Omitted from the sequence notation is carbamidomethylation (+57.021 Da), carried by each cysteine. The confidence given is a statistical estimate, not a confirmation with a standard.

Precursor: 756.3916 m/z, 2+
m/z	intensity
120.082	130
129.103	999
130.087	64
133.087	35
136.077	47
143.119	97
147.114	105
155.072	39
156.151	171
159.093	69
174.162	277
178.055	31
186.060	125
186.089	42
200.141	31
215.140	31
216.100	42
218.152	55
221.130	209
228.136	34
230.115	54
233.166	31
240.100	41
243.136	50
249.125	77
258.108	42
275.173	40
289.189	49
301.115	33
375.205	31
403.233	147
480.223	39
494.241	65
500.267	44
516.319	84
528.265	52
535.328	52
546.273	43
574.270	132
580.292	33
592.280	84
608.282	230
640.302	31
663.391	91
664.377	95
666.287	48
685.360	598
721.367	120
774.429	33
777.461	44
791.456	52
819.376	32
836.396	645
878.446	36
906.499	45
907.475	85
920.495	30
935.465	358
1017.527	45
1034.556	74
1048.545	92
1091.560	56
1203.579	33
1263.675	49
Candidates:
1. TFTQQEIEFLQK: good, 95%
PTMs: none
Precursor mass error: +1.2 ppm
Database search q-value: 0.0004
Source protein: Arf-GAP domain and FG repeat-containing protein 1 (AGFG1, P52594)
Residues: 72-83
Species: Homo sapiens
Measured neutral mass: 1510.769 Da
Order taken from the database: T1-F2, T3-Q4, F9-L10
Marked peaks: y1+ = 147.114, y2+ = 275.173, y4+ = 535.328, y5+ = 664.377, y6+ = 777.461, y7+ = 906.499, y8+ = 1034.556, y10+ = 1263.675, b2+ = 249.125, y1-H2O+ = 129.103, y1-NH3+ = 130.087, y8-NH3+ = 1017.527, a2+ = 221.130, imm F = 120.082

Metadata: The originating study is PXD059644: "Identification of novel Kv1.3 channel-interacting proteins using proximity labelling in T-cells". The sample was taken from Homo sapiens. Recorded for this sample: strain: Jurkat clone E6-1; material: cells; medium: RPMI-1640 with 10% FBS. The protease used was trypsin. The mass spectrometer used for acquisition was Q Exactive. The peak lists were processed by MaxQuant, which moves fragments of known charge to their 1+ m/z.